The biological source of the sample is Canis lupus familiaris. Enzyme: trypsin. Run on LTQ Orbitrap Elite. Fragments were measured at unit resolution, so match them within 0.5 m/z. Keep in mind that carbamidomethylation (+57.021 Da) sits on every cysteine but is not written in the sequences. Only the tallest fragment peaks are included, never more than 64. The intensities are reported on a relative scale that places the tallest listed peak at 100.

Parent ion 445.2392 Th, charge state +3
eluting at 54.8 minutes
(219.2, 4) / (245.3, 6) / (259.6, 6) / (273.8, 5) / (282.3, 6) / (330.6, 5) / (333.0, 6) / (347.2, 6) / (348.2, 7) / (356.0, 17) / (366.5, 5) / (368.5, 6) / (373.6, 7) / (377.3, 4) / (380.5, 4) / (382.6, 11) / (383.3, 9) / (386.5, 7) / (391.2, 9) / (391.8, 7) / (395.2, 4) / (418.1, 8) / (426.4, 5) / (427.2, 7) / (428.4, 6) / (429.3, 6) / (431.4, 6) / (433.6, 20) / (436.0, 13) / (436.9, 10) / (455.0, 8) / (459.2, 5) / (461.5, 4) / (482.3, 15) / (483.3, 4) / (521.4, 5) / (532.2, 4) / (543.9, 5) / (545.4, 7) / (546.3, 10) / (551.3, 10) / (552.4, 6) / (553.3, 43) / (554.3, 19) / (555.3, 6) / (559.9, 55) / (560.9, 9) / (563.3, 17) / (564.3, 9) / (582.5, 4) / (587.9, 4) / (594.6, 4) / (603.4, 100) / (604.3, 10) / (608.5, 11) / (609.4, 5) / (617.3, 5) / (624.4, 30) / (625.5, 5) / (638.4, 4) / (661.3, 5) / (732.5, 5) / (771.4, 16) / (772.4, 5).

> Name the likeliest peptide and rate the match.
KSPLHFAASYGR (confidence 99%)

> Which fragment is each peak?
y3 (395.2) | y4 (482.3) | y5 (553.3) | y6 (624.4) | y7 (771.4) | y10(2+) (559.9) | y11(2+) (603.4) | b4 (426.4) | b5 (563.3) | b6(2+) (356.0) | b7(2+) (391.2) | b5-NH3 (546.3) | y4+i (483.3) | y5+i (554.3) | b5+i (564.3) | y6+i (625.5) | y7+i (772.4)